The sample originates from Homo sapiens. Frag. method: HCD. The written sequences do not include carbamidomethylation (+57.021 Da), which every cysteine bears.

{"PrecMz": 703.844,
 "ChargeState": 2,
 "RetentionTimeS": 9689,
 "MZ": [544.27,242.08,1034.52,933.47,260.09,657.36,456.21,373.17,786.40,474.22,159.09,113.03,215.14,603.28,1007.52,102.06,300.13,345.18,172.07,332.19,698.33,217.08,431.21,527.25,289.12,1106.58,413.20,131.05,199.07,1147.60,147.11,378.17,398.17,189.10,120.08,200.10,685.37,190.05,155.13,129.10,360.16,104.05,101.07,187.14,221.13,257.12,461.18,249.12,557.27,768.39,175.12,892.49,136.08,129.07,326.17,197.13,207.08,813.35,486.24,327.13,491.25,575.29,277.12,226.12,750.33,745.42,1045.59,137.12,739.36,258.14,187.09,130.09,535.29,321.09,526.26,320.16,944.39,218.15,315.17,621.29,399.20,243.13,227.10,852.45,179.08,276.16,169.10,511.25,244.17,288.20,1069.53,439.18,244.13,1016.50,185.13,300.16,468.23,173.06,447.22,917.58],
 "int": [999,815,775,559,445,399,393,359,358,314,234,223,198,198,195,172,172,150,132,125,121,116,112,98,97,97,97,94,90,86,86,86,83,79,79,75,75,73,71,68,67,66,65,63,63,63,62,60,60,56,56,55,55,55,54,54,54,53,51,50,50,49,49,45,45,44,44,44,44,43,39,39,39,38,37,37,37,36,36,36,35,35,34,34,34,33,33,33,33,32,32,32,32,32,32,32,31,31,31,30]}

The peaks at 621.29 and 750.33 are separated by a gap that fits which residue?
Between the peaks lies a gap of 129.04, matching glutamate (E), for which the residue mass is 129.04.

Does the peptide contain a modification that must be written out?
Yes, it is modified: carbamylation on the N-terminus.

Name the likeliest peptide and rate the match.
[Carbamyl]-SEITFELPDNAK, probability 0.99

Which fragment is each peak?
102.06 -> immonium E, 120.08 -> immonium F, 129.10 -> y1-H2O, 130.09 -> y1-NH3, 131.05 -> b1, 147.11 -> y1, 187.14 -> int. IT-CO, 197.13 -> int. IT-H2O, 215.14 -> int. IT, 218.15 -> y2, 221.13 -> int. TF-CO, 242.08 -> b2-H2O, 243.13 -> int. EI, 249.12 -> int. TF, 260.09 -> b2, 277.12 -> int. FE, 315.17 -> y3-NH3, 326.17 -> int. LPD, 327.13 -> int. PDN, 332.19 -> y3, 345.18 -> a3, 360.16 -> int. TFE-H2O, 373.17 -> b3, 378.17 -> int. TFE, 398.17 -> int. PDNA, 447.22 -> y4, 456.21 -> b4-H2O, 474.22 -> b4, 491.25 -> int. EITF, 526.26 -> y5-H2O, 527.25 -> y5-NH3, 544.27 -> y5, 603.28 -> b5-H2O, 621.29 -> b5, 657.36 -> y6, 750.33 -> b6, 768.39 -> y7-H2O, 786.40 -> y7, 933.47 -> y8, 1016.50 -> y9-H2O, 1034.52 -> y9, 1147.60 -> y10

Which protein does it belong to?
Transmembrane emp24 domain-containing protein 7 (TMED7, Q9Y3B3), residues 35 to 46.

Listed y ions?
y1, y2, y3, y4, y5, y6, y7, y8, y9 and y10.

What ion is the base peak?
m/z 544.27, ion y5, the last 5 residues (PDNAK), charge 1+.